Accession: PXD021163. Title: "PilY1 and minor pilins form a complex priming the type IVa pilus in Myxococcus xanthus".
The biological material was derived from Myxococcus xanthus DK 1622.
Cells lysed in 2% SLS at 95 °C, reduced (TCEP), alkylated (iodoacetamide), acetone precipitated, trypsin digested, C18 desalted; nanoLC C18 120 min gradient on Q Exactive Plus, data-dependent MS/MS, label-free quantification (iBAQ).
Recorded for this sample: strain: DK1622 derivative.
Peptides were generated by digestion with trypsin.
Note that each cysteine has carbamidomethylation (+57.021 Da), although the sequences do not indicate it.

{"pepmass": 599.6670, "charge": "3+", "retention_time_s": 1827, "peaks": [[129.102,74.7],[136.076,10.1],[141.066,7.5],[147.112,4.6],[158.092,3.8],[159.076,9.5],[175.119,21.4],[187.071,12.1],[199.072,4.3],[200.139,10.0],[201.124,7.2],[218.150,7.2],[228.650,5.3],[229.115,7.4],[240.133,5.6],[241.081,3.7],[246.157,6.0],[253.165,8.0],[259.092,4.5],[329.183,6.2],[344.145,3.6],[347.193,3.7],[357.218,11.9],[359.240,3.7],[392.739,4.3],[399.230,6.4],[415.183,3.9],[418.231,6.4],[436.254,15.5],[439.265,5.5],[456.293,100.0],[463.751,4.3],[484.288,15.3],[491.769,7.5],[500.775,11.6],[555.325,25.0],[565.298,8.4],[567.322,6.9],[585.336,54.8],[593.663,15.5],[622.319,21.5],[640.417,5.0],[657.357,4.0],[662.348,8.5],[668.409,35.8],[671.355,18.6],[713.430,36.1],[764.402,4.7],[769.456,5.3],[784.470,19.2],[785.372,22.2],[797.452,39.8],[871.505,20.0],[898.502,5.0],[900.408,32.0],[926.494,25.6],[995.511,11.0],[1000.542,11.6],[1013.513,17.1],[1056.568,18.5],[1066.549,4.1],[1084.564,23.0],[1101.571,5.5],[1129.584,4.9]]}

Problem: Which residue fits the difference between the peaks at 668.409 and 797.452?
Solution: Observed 129.043, residue mass 129.043, matched to glutamate (E).

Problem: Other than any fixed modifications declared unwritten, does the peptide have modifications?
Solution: No modification to report.

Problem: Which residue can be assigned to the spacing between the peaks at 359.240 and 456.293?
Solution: Gap: 97.053 | Match: proline (P) | Residue mass: 97.053

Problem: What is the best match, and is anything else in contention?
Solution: LRVDALEESAKEPLAR
Confidence in the match: 99%
Other contenders: none found

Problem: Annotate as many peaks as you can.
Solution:
internal-SA-H2O 141.066
y1-NH3 158.092
internal-SA 159.076
y1 175.119
internal-DA 187.071
internal-AK 200.139
y4²⁺ 228.650
internal-EE-H2O 241.081
y2 246.157
b2-NH3 253.165
internal-EE 259.092
internal-AKE 329.183
y6²⁺ 357.218
y3 359.240
y7²⁺ 392.739
b7²⁺ 399.230
y8²⁺ 436.254
y4-NH3 439.265
y4 456.293
b8²⁺ 463.751
b4 484.288
y9-H2O²⁺ 491.769
y9²⁺ 500.775
b5 555.325
y10²⁺ 565.298
y5-H2O 567.322
y5 585.336
precursor-H2O³⁺ 593.663
a6 640.417
y12²⁺ 657.357
b12-H2O²⁺ 662.348
b6 668.409
b12²⁺ 671.355
y6 713.430
y14²⁺ 764.402
a7 769.456
y7 784.470
b7 797.452
y8 871.505
a8 898.502
b8 926.494
b9-H2O 995.511
y9 1000.542
a10 1056.568
b10-H2O 1066.549
b10 1084.564
y10 1129.584

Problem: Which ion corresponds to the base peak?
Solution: At m/z 456.293 the ion is y4, which denotes the last 4 residues (PLAR), charge 1+.

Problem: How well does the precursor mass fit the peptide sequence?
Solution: The computed m/z is 599.6670; the error is therefore 0.0 ppm.

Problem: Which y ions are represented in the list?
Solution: y1, y2, y3, y4, y5, y6, y7, y8, y9, y10, y12 and y14.